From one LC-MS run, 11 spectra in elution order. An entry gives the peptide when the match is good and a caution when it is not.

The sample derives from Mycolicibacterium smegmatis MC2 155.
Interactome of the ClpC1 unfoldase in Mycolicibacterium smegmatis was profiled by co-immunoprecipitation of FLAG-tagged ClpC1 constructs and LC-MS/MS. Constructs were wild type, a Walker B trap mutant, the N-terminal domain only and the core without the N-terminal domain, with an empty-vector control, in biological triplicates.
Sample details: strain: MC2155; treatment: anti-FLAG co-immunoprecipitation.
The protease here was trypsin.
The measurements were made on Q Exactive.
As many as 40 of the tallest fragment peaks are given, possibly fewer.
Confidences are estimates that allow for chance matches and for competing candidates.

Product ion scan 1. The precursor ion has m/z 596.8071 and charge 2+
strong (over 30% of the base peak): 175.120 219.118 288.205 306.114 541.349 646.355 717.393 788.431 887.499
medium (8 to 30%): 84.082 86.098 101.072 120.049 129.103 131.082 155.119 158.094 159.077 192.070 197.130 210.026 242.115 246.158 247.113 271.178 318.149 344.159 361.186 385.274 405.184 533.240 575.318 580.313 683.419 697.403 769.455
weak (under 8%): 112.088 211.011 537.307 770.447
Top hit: SAM[Oxidation]VAAATLADR
Certainty: almost certain
Share of listed intensity explained: 64% | Residues the ladder does not order: S1-A2, T8-L9, A10-D11
Peak assignments: 175.120 y1 | 361.186 y3 | 575.318 y5 | 646.355 y6 | 717.393 y7 | 788.431 y8 | 887.499 y9 | 159.077 b2 | 306.114 b3 | 405.184 b4 | 158.094 y1-NH3 | 344.159 y3-NH3 | 242.115 b3-CH4SO | 131.082 a2 | 219.118 internal-M[Oxidation]V-CO | 247.113 internal-M[Oxidation]V | 318.149 internal-AM[Oxidation]V | 86.098 imm L/I | 112.088 imm R-NH3

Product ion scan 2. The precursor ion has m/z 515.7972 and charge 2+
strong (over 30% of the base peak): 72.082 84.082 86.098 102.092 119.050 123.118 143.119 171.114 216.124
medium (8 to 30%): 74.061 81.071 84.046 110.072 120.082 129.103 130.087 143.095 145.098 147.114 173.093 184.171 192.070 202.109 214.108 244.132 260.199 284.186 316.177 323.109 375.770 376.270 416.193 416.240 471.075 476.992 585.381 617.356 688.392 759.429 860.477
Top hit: no reliable match

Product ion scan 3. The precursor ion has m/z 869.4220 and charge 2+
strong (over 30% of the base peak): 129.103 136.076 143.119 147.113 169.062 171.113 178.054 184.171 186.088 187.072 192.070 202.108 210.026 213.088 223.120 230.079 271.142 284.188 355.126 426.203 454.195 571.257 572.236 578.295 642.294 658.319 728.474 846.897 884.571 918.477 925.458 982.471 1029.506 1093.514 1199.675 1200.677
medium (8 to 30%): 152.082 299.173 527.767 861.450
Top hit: GLANDGVQGPSVANYM[Oxidation]K with an M+1 precursor
Certainty: more likely than not
Close rivals: GLAN[Deamidated]DGVQGPSVANYM[Oxidation]K - less likely
Either deamidation, or the instrument picked a heavier isotope.
Peak assignments (first sequence): 147.113 y1 | 571.257 y4 | 642.294 y5 | 982.471 y9 | 171.113 b2 | 129.103 y1-H2O | 578.295 y5-CH4SO | 861.450 y8-CH4SO | 918.477 y9-CH4SO | 454.195 b5-NH3 | 143.119 a2 | 299.173 internal-LAN | 136.076 imm Y

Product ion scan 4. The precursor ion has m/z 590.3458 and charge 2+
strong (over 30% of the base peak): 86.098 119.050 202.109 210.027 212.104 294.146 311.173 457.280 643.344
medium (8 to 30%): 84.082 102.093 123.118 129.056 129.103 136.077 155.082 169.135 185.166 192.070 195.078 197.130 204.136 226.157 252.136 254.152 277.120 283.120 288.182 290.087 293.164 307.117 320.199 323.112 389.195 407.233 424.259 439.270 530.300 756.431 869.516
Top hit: NPVLIGEPGVGK
Certainty: almost certain
Share of listed intensity explained: 55% | Residues the ladder does not order: N1-P2, G6-E7, P8-V10, G11-K12
Peak assignments: 204.136 y2 | 457.280 y5 | 643.344 y7 | 756.431 y8 | 869.516 y9 | 212.104 b2 | 311.173 b3 | 424.259 b4 | 129.103 y1-H2O | 195.078 b2-NH3 | 293.164 b3-H2O | 294.146 b3-NH3 | 407.233 b4-NH3 | 155.082 internal-PG | 169.135 internal-PV-CO | 197.130 internal-PV | 254.152 internal-PGV | 84.082 imm K-NH3 | 86.098 imm L/I

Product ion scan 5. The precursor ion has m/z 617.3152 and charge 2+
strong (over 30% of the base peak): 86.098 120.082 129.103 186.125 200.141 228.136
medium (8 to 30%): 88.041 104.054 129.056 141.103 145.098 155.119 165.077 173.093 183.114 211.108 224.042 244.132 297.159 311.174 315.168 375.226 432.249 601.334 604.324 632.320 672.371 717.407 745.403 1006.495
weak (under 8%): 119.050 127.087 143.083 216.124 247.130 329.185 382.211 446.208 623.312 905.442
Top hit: NLTAAAMEGKLD
Certainty: highly likely
Share of listed intensity explained: 57% | Residues the ladder does not order: N1-L2, A4-E8, L11-D12
Peak assignments: 247.130 y2 | 375.226 y3 | 432.249 y4 | 905.442 y9 | 1006.495 y10 | 228.136 b2 | 329.185 b3 | 211.108 b2-NH3 | 311.174 b3-H2O | 382.211 b4-H2O | 200.141 a2 | 143.083 internal-AA | 145.098 internal-TA-CO | 173.093 internal-TA | 186.125 internal-GK | 244.132 internal-TAA | 297.159 internal-EGK-H2O | 315.168 internal-EGK | 446.208 internal-MEGK | 86.098 imm L/I | 88.041 imm D | 104.054 imm M

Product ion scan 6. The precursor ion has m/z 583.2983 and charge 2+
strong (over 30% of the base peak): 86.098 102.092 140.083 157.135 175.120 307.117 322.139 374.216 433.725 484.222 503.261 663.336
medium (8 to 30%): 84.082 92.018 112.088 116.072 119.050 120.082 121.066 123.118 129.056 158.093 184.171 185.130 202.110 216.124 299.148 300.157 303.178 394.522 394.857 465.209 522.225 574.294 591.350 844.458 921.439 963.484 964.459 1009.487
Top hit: AIDLIDEAGAR + a sodium ion in place of a proton (+21.982 Da) (site open)
Certainty: highly likely
Peak assignments: 175.120 y1 | 303.178 y3 | 374.216 y4 | 503.261 y5 | 844.458 y8 | 185.130 b2 | 322.139 b3 | 663.336 b6 | 158.093 y1-NH3 | 157.135 a2 | 574.294 p-H2O²⁺ | 86.098 imm L/I | 112.088 imm R-NH3

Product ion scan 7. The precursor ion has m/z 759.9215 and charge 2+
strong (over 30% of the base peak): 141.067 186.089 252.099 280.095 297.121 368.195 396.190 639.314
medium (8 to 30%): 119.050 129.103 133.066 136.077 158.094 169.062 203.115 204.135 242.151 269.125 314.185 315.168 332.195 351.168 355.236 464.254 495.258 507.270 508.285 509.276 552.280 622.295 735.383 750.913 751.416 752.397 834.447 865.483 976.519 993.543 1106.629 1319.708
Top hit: [Carbamidomethyl]-QQVIQLLSGYQGK
Certainty: about even
Peak assignments: 204.135 y2 | 332.195 y3 | 495.258 y4 | 552.280 y5 | 639.314 y6 | 752.397 y7 | 865.483 y8 | 993.543 y9 | 1106.629 y10 | 186.089 b1 | 129.103 y1-H2O | 314.185 y3-H2O | 315.168 y3-NH3 | 976.519 y9-NH3 | 297.121 b2-NH3 | 396.190 b3-NH3 | 508.285 b4-H2O | 509.276 b4-NH3 | 158.094 a1 | 750.913 p-H2O²⁺ | 242.151 internal-IQ | 355.236 internal-IQL | 136.077 imm Y | 751.416 p-H2O²⁺ isotope

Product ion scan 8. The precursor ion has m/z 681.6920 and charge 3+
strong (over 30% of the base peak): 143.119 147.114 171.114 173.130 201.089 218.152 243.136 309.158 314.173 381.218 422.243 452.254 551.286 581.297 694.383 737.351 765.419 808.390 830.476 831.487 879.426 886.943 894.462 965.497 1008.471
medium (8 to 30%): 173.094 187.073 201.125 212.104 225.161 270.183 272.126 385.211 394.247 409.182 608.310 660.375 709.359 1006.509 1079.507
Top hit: VAVPPNLEGEAAEALEAYAK with an M+1 precursor
Certainty: almost certain
Share of listed intensity explained: 70% | Residues the ladder does not order: V1-A2, P4-A11
Peak assignments: 147.114 y1 | 218.152 y2 | 381.218 y3 | 452.254 y4 | 581.297 y5 | 694.383 y6 | 765.419 y7 | 894.462 y8 | 965.497 y9 | 886.943 y17²⁺ | 171.114 b2 | 270.183 b3 | 201.125 y2-NH3 | 143.119 a2 | 173.094 internal-EA-CO | 187.073 internal-EG | 201.089 internal-EA | 212.104 internal-PN | 243.136 internal-LE | 272.126 internal-EAA | 309.158 internal-PPN | 314.173 internal-EAL | 385.211 internal-AEAL | 422.243 internal-PPNL | 551.286 internal-PPNLE | 608.310 internal-PPNLEG

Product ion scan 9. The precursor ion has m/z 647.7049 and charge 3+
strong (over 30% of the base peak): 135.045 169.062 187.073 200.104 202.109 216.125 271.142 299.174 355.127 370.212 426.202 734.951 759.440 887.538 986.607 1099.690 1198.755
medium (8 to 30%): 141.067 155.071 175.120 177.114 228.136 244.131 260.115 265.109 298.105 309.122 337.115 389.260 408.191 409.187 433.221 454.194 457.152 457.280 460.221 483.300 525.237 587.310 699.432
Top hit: EGEGVAAQVLVKLGAELTR with an M+1 precursor
Certainty: almost certain
Share of listed intensity explained: 62% | Residues the ladder does not order: E1-G2, E3-V5, A7-Q8, L13-T18
Peak assignments: 175.120 y1 | 759.440 y7 | 887.538 y8 | 986.607 y9 | 1099.690 y10 | 1198.755 y11 | 699.432 y13²⁺ | 734.951 y14²⁺ | 187.073 b2 | 169.062 b2-H2O | 298.105 b3-H2O | 355.127 b4-H2O | 454.194 b5-H2O | 525.237 b6-H2O | 200.104 internal-AQ | 228.136 internal-QV | 271.142 internal-AAQ | 299.174 internal-AQV | 370.212 internal-VAAQ

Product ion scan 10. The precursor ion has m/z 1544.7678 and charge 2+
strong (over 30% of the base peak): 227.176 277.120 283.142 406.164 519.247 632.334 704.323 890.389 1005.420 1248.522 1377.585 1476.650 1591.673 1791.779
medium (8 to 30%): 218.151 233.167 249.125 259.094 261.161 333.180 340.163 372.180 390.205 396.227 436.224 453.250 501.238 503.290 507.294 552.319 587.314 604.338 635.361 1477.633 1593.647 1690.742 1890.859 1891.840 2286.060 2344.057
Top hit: ILFEEIGPGQLVTVDVEGWDGEGQGEDAK with an M+1 precursor
Certainty: highly likely
Share of listed intensity explained: 86% | Residues the ladder does not order: F3-E4, I6-G7, P8-L11, G18-W19, G21-E22, G23-Q24, G25-E26, A28-K29
Peak assignments: 218.151 y2 | 333.180 y3 | 519.247 y5 | 704.323 y7 | 890.389 y9 | 1005.420 y10 | 1248.522 y12 | 1377.585 y13 | 1476.650 y14 | 1591.673 y15 | 1690.742 y16 | 1791.779 y17 | 1890.859 y18 | 2286.060 y22 | 227.176 b2 | 503.290 b4 | 632.334 b5 | 501.238 y5-H2O | 604.338 a5 | 233.167 internal-LF-CO | 249.125 internal-FE-CO | 259.094 internal-EE | 261.161 internal-LF | 277.120 internal-FE | 283.142 internal-PGQ | 340.163 internal-GPGQ | 372.180 internal-EEI | 390.205 internal-LFE | 396.227 internal-PGQL | 406.164 internal-FEE

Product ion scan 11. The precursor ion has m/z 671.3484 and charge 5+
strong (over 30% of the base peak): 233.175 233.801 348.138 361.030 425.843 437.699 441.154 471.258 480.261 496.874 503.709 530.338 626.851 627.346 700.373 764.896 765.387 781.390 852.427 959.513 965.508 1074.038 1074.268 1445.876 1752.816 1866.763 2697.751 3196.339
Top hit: VDILLQGEAVDAFSAIVHKDGASAYGNKM[Oxidation]TSK with an M+1 precursor
Certainty: about even
Peak assignments: 781.390 y7